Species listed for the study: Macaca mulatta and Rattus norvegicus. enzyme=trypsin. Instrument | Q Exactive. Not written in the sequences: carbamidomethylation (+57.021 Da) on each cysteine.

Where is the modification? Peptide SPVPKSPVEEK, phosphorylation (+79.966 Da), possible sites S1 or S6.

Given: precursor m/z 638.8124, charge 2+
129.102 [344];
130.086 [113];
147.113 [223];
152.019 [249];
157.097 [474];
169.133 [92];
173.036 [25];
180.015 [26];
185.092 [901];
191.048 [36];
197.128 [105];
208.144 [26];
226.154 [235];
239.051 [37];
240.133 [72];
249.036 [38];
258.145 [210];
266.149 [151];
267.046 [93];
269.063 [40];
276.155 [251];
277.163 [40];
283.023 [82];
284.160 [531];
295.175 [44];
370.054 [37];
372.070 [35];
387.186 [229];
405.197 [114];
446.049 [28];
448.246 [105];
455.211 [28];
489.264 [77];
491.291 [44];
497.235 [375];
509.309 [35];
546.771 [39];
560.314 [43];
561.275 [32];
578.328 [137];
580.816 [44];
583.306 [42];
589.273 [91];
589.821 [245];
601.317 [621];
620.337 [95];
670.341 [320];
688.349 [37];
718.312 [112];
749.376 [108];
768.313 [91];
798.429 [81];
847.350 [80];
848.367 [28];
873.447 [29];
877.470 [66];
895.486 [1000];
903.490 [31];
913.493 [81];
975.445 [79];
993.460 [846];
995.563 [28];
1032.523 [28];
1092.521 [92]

The ions b2 at 185.092, b3 at 284.160 and y8 at 993.460 fit S6 and not S1. The site is S6, and the peptide is written SPVPKS[Phospho]PVEEK.

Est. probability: 99%
Annotated peaks: 129.102: y1-H2O, 130.086: y1-NH3, 147.113: y1, 157.097: a2, 169.133: int. PV-CO, 185.092: b2, 197.128: int. PV, 226.154: int. PK, 258.145: y2-H2O, 266.149: b3-H2O, 276.155: y2, 284.160: b3, 387.186: b7++, 405.197: y3, 448.246: y8-H3PO4++, 455.211: int. PVEE, 491.291: b5-H2O, 497.235: y8++, 509.309: b5, 546.771: y9++, 578.328: b6-H3PO4, 583.306: y5-H2O, 589.273: int. PVPKS[Phospho], 589.821: precursor-H3PO4++, 601.317: y5, 670.341: y6-H3PO4, 718.312: int. PKS[Phospho]PVE, 768.313: y6, 798.429: y7-H3PO4, 895.486: y8-H3PO4, 903.490: b9-H3PO4, 975.445: y8-H2O, 993.460: y8, 1032.523: b10-H3PO4, 1092.521: y9